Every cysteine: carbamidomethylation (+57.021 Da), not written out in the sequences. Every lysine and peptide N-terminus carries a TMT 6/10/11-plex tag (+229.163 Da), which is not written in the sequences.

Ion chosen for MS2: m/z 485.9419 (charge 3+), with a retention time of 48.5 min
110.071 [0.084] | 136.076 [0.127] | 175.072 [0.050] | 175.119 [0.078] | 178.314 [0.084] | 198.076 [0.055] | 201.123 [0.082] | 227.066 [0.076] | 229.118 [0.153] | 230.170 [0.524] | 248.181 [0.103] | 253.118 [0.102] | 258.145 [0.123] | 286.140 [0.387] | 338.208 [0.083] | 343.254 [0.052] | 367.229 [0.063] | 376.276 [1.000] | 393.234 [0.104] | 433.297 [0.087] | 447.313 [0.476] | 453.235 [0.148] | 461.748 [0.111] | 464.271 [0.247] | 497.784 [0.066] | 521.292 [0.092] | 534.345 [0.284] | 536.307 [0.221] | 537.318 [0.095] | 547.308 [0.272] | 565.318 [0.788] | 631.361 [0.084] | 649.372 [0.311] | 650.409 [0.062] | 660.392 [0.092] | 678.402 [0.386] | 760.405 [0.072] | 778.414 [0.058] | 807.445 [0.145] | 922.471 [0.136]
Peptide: YATLEDSAK (confidence 99%)
Molecular formula: C59[13C]8H108N12[15N]2O21
Error: +1.1 ppm
Matched intensity: 70%
Bonds covered: 8 of 8
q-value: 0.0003
Taxon: Arabidopsis thaliana
Observed mass: 1454.804 Da
Order not fixed by the main ion series: none
Interpreted peaks:
136.076: immonium Y
230.170: cleaved tag
376.276: y1+
393.234: b1+
447.313: y2+
464.271: b2+
534.345: y3+
537.318: a3+
547.308: b3-H2O+
565.318: b3+
631.361: y4-H2O+
649.372: y4+
650.409: a4+
660.392: b4-H2O+
678.402: b4+
760.405: y5-H2O+
778.414: y5+
807.445: b5+
922.471: b6+

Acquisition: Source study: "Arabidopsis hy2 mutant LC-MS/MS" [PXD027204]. Sampled organism(s): Arabidopsis thaliana. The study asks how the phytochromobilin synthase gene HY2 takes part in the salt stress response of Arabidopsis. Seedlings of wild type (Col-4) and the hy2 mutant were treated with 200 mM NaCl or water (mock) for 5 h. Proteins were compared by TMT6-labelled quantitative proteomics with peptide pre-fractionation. Recorded for this sample: strain: Col-4; material: seedlings; genotype: wild type; medium: half-strength Murashige and Skoog, 1% sucrose, agar; fraction: 5. The sample was digested using trypsin. Spectra were acquired by HCD fragmentation; the instrument was Orbitrap Fusion Lumos.